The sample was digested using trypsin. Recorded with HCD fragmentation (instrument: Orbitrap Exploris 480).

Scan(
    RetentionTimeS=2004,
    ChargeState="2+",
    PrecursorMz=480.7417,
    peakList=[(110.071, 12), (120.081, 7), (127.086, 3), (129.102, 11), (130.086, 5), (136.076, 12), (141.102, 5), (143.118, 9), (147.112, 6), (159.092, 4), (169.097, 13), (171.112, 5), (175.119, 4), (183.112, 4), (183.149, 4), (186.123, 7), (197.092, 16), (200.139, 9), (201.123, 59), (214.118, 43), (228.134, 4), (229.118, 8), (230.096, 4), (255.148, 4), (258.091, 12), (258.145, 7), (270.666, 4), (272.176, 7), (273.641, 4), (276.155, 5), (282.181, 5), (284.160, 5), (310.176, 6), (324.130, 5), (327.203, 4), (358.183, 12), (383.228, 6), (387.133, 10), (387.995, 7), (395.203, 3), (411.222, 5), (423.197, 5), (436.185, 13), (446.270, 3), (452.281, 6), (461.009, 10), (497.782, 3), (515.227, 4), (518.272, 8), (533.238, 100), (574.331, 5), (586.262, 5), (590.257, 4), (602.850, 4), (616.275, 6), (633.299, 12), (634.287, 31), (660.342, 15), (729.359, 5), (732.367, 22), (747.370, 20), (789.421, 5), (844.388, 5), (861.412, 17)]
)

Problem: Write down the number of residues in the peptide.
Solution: The peptide has 8 residues.

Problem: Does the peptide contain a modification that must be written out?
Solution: Yes, specifically carbamidomethylation on C6.

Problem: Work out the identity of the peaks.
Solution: y1 = 147.112; y2 = 276.155; y3 = 436.185; y4 = 533.238; y5 = 634.287; y6 = 747.370; y7 = 861.412; b2 = 214.118; b3 = 327.203; y1-H2O = 129.102; y1-NH3 = 130.086; y2-H2O = 258.145; y4-H2O = 515.227; y5-H2O = 616.275; y6-H2O = 729.359; y7-NH3 = 844.388; b2-NH3 = 197.092; b3-NH3 = 310.176; b4-NH3 = 411.222; a2 = 186.123; int. NL-CO = 200.139; int. NL = 228.134; int. PC(+57.02)-CO = 230.096; int. PC(+57.02) = 258.091; int. PC(+57.02)E = 387.133

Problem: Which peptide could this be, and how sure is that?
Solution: VNLTPC(+57.02)EK
P(correct): 0.99
Other possibilities: -

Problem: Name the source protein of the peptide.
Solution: 2S seed storage albumin protein (P19594, Glycine max), residues 38 to 45 (other genes whose proteins hold it: 1).

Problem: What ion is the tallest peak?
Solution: At m/z 533.238: y4, corresponding to the last 4 residues (PCEK), charge 1+.

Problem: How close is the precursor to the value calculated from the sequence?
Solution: Compared with the calculated m/z (480.7446), the error amounts to -6.0 ppm.

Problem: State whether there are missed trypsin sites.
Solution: No, none.